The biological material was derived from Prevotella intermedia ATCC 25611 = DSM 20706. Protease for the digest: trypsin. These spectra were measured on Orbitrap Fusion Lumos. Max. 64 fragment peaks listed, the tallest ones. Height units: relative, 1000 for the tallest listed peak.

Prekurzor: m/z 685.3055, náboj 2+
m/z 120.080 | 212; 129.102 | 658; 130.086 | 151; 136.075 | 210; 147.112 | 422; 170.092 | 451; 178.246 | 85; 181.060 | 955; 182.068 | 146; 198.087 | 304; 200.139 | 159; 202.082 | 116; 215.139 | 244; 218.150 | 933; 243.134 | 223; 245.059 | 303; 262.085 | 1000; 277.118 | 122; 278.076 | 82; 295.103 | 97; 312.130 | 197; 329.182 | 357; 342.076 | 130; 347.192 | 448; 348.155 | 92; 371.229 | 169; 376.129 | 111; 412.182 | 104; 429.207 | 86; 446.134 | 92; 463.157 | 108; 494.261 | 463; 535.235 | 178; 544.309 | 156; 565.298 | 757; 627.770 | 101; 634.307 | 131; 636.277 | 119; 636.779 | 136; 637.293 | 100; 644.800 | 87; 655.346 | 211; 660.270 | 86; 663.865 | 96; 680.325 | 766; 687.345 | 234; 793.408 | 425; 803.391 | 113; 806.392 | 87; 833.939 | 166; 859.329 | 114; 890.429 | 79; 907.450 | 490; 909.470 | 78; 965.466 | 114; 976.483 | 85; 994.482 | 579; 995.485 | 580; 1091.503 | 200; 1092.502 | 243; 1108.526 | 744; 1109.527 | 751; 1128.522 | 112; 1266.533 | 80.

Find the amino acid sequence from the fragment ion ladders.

The precursor has m/z 685.3055 and charge 2+, which gives a neutral mass of 1368.596 Da.

The y series is read from the C-terminus and starts from water plus a proton (19.018):
y1 147.112: +128.094 = K
y2 218.150: +71.038 = A
y3 347.192: +129.042 = E
y4 494.261: +147.069 = F
y5 565.298: +71.037 = A
y6 680.325: +115.027 = D
y7 793.408: +113.083 = L/I
y8 907.450: +114.042 = N
y9 994.482: +87.032 = S
y10 1108.526: +114.044 = N
From the last y ion up to MH+: 261.08 = a gap that fits C(+57.02) + T, or M(+15.99) + N (order open)

b ladder, starting at 1.007 for a proton, read from the N-terminus:
b2 262.085: +261.078 = a gap that fits C(+57.02) + T, or M(+15.99) + N (order open)
b3 376.129: +114.044 = N
b4 463.157: +87.028 = S

Result: (261.078 Da)NSNLDAFEAK, incomplete where a mass is shown. Leu and Ile weigh the same, so both are written L.

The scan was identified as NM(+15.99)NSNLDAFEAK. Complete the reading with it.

NM(+15.99) weighs 261.078, for the gap of 261.078.
The whole peptide comes to 1368.598 Da, against 1368.596 measured.

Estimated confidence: confident
Ion assignments:
- b2, 262.085
- y2, 218.150
- y6, 680.325
- y5, 565.298
- y10 13C, 1109.527
- y10, 1108.526
- y1-18, 129.102
- y9 13C, 995.485
- y9, 994.482
- y8, 907.450
- y4, 494.261
- y3, 347.192
- y7, 793.408
- y1, 147.112
- y3-18, 329.182
- b2-64, 198.087
- b2-17, 245.059
- y10-17 13C, 1092.502
- immonium F, 120.080
- y10-17, 1091.503
- b3-64, 312.130
- y2-18, 200.139
- y1-17, 130.086
- internal FE, 277.118
- internal NS, 202.082
- b8-17, 859.329
- b3, 376.129
- b4, 463.157
- internal AFE, 348.155
- b4-17, 446.134
- internal NSNL, 429.207
- y8-17, 890.429